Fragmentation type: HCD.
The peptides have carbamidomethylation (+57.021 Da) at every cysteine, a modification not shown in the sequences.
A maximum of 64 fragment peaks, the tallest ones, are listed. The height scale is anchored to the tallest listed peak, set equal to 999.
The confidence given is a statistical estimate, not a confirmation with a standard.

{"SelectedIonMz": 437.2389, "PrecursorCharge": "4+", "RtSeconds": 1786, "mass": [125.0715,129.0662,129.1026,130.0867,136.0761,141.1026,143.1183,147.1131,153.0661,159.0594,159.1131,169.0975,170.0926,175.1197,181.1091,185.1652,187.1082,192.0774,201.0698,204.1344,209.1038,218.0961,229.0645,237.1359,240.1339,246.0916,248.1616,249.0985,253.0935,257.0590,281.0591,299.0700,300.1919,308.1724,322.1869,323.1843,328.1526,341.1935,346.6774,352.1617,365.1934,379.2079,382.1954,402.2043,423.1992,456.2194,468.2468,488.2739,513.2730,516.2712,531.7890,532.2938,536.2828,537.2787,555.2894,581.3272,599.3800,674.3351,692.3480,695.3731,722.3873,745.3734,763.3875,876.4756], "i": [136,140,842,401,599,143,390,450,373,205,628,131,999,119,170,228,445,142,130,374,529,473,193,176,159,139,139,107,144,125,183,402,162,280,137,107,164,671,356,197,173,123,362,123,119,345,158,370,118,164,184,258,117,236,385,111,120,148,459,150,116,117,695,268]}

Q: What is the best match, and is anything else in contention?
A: NIRNICVLAHVDHGK (confidence 99%)

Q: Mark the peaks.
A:
129.1026 → y1-18
130.0867 → y1-17
147.1131 → y1
187.1082 → y2-17
204.1344 → y2
308.1724 → internal AHV
322.1869 → internal LAH
323.1843 → y3-18
341.1935 → y3
346.6774 → y6^2
352.1617 → internal HVD
382.1954 → y7^2
423.1992 → internal AHVD
456.2194 → y4
488.2739 → y9^2
537.2787 → y5-18
555.2894 → y5
674.3351 → y6-18
692.3480 → y6
745.3734 → y7-18
763.3875 → y7
876.4756 → y8